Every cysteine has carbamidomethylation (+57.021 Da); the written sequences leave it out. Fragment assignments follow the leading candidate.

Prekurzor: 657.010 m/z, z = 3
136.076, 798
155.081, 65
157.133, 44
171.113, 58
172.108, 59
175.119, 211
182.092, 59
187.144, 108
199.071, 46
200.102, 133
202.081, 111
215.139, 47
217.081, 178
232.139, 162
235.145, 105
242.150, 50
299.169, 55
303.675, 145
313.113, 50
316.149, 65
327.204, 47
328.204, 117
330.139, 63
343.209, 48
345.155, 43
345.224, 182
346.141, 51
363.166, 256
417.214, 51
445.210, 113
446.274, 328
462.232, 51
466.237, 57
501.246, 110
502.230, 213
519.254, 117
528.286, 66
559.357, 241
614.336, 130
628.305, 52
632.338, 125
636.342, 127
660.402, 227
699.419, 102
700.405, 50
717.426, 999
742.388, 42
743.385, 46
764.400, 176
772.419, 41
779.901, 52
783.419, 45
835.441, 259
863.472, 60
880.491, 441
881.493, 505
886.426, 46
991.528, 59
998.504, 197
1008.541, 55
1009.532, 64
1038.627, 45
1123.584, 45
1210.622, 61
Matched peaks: 175.119 y(1), 232.139 y(2), 345.224 y(3), 446.274 y(4), 559.357 y(5), 660.402 y(6), 717.426 y(7), 200.102 b(2), 363.166 b(3), 462.232 b(4), 519.254 b(5), 632.338 b(6), 699.419 y(7)-H2O, 700.405 y(7)-NH3, 182.092 b(2)-H2O, 345.155 b(3)-H2O, 346.141 b(3)-NH3, 445.210 b(4)-NH3, 501.246 b(5)-H2O, 502.230 b(5)-NH3, 614.336 b(6)-H2O, 172.108 a(2), 171.113 GL internal, 187.144 TL-CO internal, 215.139 TL internal, 316.149 LDS internal, 136.076 imm(Y)
Suggested sequence: QAYVGLDSDRFGTLTLGR
Probability: 0.99
Modifications: none
Elemental formula: C86H137N25O28
Share of listed intensity explained: 58%
Backbone bonds with an ion: 12 of 17
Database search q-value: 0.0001
Measured neutral mass: 1968.008 Da
Order not fixed by the main ion series: Q1-A2, D7-F11

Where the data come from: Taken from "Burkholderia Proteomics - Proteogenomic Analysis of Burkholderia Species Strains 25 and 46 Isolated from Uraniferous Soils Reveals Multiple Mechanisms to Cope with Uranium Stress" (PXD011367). Organism: Burkholderia sp. H5.7(2011). Recorded for this sample: strain: SRS-46; genome: SAMN08567954; material: cells; treatment: uranyl nitrate; dose: 1000 µM uranium; time: 1 day; medium: 4 M medium with 0.04% yeast extract. Enzyme: trypsin. These spectra were measured on Q Exactive.